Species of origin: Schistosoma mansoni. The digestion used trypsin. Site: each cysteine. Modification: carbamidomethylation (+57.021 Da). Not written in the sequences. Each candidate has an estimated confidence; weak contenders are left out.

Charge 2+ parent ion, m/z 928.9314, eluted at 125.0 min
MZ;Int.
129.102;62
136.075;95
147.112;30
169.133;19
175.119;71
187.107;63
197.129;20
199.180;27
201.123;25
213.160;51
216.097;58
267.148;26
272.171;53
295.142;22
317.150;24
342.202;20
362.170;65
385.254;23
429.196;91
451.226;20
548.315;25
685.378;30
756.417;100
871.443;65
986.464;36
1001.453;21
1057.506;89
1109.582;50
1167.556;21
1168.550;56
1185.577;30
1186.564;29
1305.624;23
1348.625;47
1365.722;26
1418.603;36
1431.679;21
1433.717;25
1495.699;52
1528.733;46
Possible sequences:
* DVFFYQADDAHYIPR - 0.99
PTMs: none
Chemical formula: C87H117N21O25
Calculated monoisotopic mass: 1855.8529 Da
Bond coverage: 12 of 14
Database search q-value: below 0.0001
Protein: Tubulin gamma chain (A0A3Q0KEB3)
Location: 31-45
Taxon: Schistosoma mansoni
Order not shown by the fragments: D1-F3
Assignments:
- 175.119: y1
- 272.171: y2
- 385.254: y3
- 548.315: y4
- 685.378: y5
- 756.417: y6
- 871.443: y7
- 986.464: y8
- 1057.506: y9
- 1185.577: y10
- 1348.625: y11
- 1495.699: y12
- 362.170: b3
- 1167.556: y10-H2O
- 1168.550: y10-NH3
- 187.107: a2
- 267.148: FF-CO internal
- 295.142: FF internal
- 136.075: Imm-Y